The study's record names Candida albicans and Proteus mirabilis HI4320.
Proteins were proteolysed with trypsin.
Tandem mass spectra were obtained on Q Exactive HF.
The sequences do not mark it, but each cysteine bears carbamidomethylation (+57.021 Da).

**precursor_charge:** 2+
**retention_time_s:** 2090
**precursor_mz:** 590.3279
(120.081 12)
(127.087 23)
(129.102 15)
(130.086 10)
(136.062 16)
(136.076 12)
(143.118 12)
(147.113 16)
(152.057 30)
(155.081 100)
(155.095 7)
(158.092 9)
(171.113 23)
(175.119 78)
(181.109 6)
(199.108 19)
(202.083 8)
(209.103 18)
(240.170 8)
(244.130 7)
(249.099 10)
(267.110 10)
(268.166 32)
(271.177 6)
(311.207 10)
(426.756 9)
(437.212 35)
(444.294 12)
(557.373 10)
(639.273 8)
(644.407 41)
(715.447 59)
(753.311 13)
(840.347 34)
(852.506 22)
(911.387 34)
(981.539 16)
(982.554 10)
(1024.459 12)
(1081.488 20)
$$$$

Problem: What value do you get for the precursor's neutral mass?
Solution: 1178.641 Da, i.e. (m/z − 1.00728) × 2.

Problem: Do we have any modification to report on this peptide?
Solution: No modification to report.

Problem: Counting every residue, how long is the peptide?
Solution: It contains 11 residues.

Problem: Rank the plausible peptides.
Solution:
1. TPEHASLGVLR (prob. 99%)

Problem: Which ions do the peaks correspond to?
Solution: 158.092 = y1-NH3, 171.113 = a2, 175.119 = y1, 199.108 = b2, 271.177 = y2-NH3, 426.756 = y8^2+, 444.294 = y4, 557.373 = y5, 644.407 = y6, 715.447 = y7, 852.506 = y8, 981.539 = y9

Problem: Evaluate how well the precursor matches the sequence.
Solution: The m/z calculates to 590.3277, so the error is +0.4 ppm.